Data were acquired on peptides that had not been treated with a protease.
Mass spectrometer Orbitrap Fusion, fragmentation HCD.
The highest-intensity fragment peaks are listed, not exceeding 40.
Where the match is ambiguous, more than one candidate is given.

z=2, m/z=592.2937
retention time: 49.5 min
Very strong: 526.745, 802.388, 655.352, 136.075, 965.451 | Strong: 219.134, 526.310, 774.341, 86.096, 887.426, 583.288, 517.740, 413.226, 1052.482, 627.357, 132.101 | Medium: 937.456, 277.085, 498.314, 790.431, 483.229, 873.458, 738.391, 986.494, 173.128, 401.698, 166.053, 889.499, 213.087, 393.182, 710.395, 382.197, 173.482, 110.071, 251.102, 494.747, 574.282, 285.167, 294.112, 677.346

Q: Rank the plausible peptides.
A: RQQLEM(+15.99)YSI
Conf.: secure
Alternative assignments: n/a

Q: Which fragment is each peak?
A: b8++ = 526.745 | b6 = 802.388 | b5 = 655.352 | immonium Y = 136.075 | b7 = 965.451 | y2 = 219.134 | b4 = 526.310 | immonium L/I = 86.096 | p-H2O++ = 583.288 | b8-H2O++ = 517.740 | b3 = 413.226 | b8 = 1052.482 | a5 = 627.357 | y1 = 132.101 | a7 = 937.456 | int(EM(+15.99)) = 277.085 | a4 = 498.314 | b7++ = 483.229 | b6-CH4SO = 738.391 | b6++ = 401.698 | b6-NH3++ = 393.182 | y3 = 382.197 | int(YS) = 251.102 | b2 = 285.167

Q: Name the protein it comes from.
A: Small integral membrane protein 19 (SMIM19, Q96E16), residues 78 to 86.

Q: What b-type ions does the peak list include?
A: b2, b3, b4, b5, b6, b7 and b8.

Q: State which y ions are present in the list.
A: y1, y2 and y3.

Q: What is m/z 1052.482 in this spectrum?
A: m/z 1052.482 = b8; the first 8 residues (RQQLEMYS), charge 1+.